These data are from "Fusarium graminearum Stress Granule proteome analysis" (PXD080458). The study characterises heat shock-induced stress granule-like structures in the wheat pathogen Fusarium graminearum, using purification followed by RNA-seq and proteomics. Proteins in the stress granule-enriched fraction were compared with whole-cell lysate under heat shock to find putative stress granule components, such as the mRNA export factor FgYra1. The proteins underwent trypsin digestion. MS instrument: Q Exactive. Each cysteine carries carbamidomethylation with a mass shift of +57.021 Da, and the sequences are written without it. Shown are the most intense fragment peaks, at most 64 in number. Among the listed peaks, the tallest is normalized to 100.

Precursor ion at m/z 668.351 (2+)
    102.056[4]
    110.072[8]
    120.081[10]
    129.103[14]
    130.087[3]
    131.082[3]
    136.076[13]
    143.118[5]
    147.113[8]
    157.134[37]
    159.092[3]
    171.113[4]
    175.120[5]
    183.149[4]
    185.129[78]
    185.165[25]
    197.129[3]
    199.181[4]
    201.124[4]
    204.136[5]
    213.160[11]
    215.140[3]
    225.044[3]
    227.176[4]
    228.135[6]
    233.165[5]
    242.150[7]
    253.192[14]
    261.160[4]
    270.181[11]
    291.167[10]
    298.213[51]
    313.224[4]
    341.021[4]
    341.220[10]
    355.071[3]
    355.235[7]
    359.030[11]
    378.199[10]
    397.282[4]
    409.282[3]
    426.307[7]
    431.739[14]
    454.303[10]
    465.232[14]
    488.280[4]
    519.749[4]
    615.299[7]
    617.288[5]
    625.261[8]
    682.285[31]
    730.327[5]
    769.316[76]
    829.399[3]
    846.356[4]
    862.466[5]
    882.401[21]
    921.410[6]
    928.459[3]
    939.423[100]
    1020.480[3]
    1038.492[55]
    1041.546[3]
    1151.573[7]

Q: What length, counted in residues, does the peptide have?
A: 14 residues.

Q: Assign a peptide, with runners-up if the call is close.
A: ALIVGISGCSSSGK
Reliability: 0.99

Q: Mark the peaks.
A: 147.113 -> y1+, 204.136 -> y2+, 291.167 -> y3+, 378.199 -> y4+, 465.232 -> y5+, 625.261 -> y6+, 682.285 -> y7+, 769.316 -> y8+, 882.401 -> y9+, 939.423 -> y10+, 1038.492 -> y11+, 519.749 -> y11++, 1151.573 -> y12+, 185.129 -> b2+, 298.213 -> b3+, 397.282 -> b4+, 454.303 -> b5+, 129.103 -> y1-H2O+, 130.087 -> y1-NH3+, 921.410 -> y10-H2O+, 1020.480 -> y11-H2O+, 157.134 -> a2+, 426.307 -> a5+, 143.118 -> internal GI-CO, 171.113 -> internal GI, 185.165 -> internal IV-CO, 199.181 -> internal LI-CO, 201.124 -> internal IS, 213.160 -> internal IV, 227.176 -> internal LI, 270.181 -> internal IVG

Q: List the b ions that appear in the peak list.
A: b2, b3, b4 and b5.